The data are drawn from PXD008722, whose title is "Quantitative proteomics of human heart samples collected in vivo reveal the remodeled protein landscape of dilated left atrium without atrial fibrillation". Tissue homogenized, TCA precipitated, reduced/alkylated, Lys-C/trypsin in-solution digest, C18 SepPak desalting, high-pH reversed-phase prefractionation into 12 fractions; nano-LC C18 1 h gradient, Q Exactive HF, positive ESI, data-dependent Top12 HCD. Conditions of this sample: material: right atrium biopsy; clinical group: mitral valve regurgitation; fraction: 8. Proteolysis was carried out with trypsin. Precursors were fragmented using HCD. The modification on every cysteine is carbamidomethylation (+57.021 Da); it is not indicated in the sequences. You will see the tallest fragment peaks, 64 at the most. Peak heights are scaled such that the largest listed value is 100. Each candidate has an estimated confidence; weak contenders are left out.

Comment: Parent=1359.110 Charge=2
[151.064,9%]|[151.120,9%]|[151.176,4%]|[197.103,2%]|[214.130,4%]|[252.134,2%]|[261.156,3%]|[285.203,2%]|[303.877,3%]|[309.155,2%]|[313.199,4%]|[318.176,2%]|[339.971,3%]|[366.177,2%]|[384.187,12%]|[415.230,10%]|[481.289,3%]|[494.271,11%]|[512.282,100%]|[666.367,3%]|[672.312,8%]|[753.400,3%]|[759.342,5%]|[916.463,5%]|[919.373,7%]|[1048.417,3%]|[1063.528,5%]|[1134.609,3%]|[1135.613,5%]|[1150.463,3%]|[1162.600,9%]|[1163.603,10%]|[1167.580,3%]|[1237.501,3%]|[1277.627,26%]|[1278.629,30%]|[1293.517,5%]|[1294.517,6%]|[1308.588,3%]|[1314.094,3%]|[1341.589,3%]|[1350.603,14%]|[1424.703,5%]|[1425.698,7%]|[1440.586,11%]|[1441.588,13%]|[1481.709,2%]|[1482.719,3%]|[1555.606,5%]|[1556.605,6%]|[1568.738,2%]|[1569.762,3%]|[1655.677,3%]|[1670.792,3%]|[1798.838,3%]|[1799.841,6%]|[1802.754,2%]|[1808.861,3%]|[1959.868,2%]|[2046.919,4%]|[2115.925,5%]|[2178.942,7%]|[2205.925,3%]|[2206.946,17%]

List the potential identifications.
GRVPAGQSYFVDFGSTECSCPPGGGK
Match probability: 99%
Other candidates: none

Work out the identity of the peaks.
y(6)+ at 512.282 | b(12)+ M+1 at 1278.629 | b(12)+ at 1277.627 | p-NH3++ at 1350.603 | y(14)+ M+1 at 1441.588 | y(14)+ at 1440.586 | y(5)+ at 415.230 | b(11)+ M+1 at 1163.603 | b(11)+ at 1162.600 | y(7)+ at 672.312 | b(13)+ M+1 at 1425.698 | y(9)+ at 919.373 | b(17)+ M+1 at 1799.841 | y(15)+ M+1 at 1556.605 | y(13)+ M+1 at 1294.517 | y(8)+ at 759.342 | b(10)+ at 1063.528 | y(13)+ at 1293.517 | b(9)+ at 916.463 | y(15)+ at 1555.606 | b(13)+ at 1424.703 | b(3)+ at 313.199 | b(2)+ at 214.130 | a(11)+ at 1134.609 | b(7)+ at 666.367 | y(3)+ at 261.156 | b(8)+ at 753.400 | b(17)+ at 1798.838 | b(5)+ at 481.289 | y(10)+ at 1048.417 | b(20)+ at 2205.925 | b(14)+ M+1 at 1482.719 | b(14)+ at 1481.709 | b(15)+ at 1568.738 | y(4)+ at 318.176 | a(3)+ at 285.203 | PPGG internal at 309.155 | b(2)-NH3+ at 197.103 | PPGGG internal at 366.177 | PPG internal at 252.134